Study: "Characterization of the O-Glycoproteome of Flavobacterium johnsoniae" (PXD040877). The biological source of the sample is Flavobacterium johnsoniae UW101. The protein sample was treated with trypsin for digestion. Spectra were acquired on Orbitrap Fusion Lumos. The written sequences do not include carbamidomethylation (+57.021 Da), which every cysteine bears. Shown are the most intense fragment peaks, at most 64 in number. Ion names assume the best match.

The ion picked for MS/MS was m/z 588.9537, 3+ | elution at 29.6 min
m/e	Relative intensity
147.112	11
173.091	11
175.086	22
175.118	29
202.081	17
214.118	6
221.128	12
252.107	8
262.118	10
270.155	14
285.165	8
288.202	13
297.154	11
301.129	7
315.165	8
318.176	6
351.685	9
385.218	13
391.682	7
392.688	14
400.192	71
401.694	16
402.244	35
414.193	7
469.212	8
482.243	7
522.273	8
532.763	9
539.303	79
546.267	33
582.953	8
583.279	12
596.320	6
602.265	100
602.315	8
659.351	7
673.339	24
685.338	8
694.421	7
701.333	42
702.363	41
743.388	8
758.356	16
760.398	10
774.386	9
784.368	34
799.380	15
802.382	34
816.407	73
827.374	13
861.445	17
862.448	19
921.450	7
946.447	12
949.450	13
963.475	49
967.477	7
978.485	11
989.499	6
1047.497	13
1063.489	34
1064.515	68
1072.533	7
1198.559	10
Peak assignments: y1 = 175.118; int. HN = 252.107; int. FN = 262.118; y4²⁺ = 270.155; b2 = 285.165; y2 = 288.202; int. YH = 301.129; y5²⁺ = 351.685; y3-NH3 = 385.218; b6-H2O²⁺ = 392.688; b3 = 400.192; b6²⁺ = 401.694; y3 = 402.244; y7²⁺ = 482.243; y4-NH3 = 522.273; y8²⁺ = 532.763; y4 = 539.303; precursor-H2O³⁺ = 582.953; precursor-NH3³⁺ = 583.279; b4 = 602.265; a5 = 673.339; y5-NH3 = 685.338; b5 = 701.333; y5 = 702.363; a6 = 774.386; b6-H2O = 784.368; y6-NH3 = 799.380; b6 = 802.382; y6 = 816.407; a7 = 921.450; y7-NH3 = 946.447; b7 = 949.450; y7 = 963.475; y8-NH3 = 1047.497; b8 = 1063.489; y8 = 1064.515
Peptide: RQDW[Oxidation]VTFNYHNLR
Conf.: 75%
Close rivals: none
Measured neutral mass: 1763.839 Da